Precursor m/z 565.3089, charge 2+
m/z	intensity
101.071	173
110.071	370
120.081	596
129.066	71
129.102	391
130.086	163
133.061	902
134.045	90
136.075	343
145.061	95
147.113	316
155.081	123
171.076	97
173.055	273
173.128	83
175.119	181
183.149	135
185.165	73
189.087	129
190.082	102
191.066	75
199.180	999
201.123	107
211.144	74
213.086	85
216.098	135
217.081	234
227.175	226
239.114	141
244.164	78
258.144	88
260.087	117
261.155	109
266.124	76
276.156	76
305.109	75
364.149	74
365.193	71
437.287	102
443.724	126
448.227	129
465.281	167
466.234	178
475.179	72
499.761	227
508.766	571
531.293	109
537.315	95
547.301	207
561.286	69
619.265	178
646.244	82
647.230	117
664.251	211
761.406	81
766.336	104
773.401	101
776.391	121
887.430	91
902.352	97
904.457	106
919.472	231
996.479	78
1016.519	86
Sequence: LPGTSIEGVEK [0.99]
Formula: C49H84N12O18; Matched intensity: 22%; Bonds covered: 6 of 10; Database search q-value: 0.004; Precursor neutral mass: 1128.603 Da; Termini: one end was not made by the enzyme
Peak identities:
| m/z | ion |
|---|---|
| 147.113 | y1 |
| 276.156 | y2 |
| 561.286 | y5 |
| 761.406 | y7 |
| 919.472 | y9 |
| 1016.519 | y10 |
| 508.766 | y10++ |
| 211.144 | b2 |
| 129.102 | y1-H2O |
| 130.086 | y1-NH3 |
| 258.144 | y2-H2O |
| 499.761 | y10-H2O++ |
| 183.149 | a2 |

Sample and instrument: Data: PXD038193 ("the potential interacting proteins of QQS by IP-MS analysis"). Taxon: Arabidopsis thaliana. Experimental condition: material: anthers; time: flower stage 12-15; genotype: QQS overexpression (35S:QQS-Flag); extract: anti-FLAG immunoprecipitation. Digestion was done with trypsin. The peptide ions were fragmented by HCD; the mass spectrometer was LTQ.